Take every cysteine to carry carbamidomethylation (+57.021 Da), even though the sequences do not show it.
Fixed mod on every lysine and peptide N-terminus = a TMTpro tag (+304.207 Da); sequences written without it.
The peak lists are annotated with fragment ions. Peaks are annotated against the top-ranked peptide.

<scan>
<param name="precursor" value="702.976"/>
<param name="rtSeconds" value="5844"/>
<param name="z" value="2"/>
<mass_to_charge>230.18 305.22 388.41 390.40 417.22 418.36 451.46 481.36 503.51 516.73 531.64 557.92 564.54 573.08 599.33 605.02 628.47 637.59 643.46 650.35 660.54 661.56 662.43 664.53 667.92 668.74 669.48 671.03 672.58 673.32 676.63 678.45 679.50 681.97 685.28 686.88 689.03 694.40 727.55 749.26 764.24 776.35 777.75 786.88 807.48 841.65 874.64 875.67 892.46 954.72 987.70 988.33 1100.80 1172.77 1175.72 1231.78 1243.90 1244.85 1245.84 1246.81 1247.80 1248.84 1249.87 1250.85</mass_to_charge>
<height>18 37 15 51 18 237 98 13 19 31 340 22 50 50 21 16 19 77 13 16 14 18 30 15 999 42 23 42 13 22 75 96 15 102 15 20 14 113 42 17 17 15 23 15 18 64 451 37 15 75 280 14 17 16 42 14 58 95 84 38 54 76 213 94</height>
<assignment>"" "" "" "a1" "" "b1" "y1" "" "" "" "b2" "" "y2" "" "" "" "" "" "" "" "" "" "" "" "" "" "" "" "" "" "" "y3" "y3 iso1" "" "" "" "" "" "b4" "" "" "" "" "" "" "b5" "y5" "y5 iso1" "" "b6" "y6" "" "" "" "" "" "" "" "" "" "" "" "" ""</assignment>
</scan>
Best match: ILPVNLK, 50%; else LLPVNLK, 50%
The I/L forms fit the peaks equally well.

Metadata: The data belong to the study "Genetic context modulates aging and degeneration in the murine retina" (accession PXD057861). Sample: Mus musculus. Recorded for this sample: material: retina; mixed conditions: nine mouse strains at 4, 12 and 18 months, both sexes, plus pooled carrier channel. Protein digestion was performed with trypsin. The peptide ions were fragmented by CID; the mass spectrometer was Orbitrap Eclipse. Fragment tolerance: 0.5 m/z.